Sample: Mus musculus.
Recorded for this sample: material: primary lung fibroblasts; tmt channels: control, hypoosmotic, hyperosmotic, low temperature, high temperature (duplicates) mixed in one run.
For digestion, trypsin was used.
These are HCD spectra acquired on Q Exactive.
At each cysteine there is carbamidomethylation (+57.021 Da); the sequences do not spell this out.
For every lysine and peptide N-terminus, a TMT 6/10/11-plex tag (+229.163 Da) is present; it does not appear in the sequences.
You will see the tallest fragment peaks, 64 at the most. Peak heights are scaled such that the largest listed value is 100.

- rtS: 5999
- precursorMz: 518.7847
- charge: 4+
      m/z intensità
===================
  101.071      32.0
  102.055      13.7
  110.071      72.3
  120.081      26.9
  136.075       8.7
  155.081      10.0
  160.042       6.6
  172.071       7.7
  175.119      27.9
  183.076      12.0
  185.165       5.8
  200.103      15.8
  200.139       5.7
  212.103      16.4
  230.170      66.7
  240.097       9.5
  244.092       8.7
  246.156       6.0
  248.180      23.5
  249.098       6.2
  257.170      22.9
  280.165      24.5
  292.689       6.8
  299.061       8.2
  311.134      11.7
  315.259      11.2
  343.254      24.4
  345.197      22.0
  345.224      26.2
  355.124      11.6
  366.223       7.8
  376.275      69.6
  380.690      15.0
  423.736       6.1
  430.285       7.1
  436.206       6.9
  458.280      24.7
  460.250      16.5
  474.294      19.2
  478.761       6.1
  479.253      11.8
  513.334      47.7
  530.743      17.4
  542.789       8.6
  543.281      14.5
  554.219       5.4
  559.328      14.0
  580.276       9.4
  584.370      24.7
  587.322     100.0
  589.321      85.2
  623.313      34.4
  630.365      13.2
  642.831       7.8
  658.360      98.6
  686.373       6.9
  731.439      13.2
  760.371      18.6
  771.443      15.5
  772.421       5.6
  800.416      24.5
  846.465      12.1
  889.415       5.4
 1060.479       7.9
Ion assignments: y1 (376.275), y2 (513.334), y2(2+) (257.170), y3 (584.370), y3(2+) (292.689), y4 (731.439), y4(2+) (366.223), y5 (846.465), y5(2+) (423.736), b1 (345.197), b2 (458.280), b3 (587.322), b4 (658.360), b5 (771.443), y6-18(2+) (478.761), y6-17(2+) (479.253), y7-18(2+) (542.789), y7-17(2+) (543.281), y9-17(2+) (642.831), a2 (430.285), a3 (559.328), a4 (630.365), internal QA (200.103), internal QD (244.092), Q immonium (101.071), E immonium (102.055), H immonium (110.071), F immonium (120.081), cleaved tag (230.170)
Top hit: DLEALQAQQDFAHK (0.99)
Calculated mass: 2071.1104 Da
Error: -0.3 ppm
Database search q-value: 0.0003
Protein match: GRIP and coiled-coil domain-containing protein 2 (Gcc2, Q8CHG3)
Protein's organism: Mus musculus
Observed mass: 2071.110 Da
Probably co-isolated: IMDPNIVGNEHYDVAR (4+, m/z 518.77): y1 (175.119), y2 (246.156), y3 (345.224), y4 (460.250), b2 (474.294), b3 (589.321), y5 (623.313), b4 (686.373), y6 (760.371), b5 (800.416), y7 (889.415), y9 (1060.479)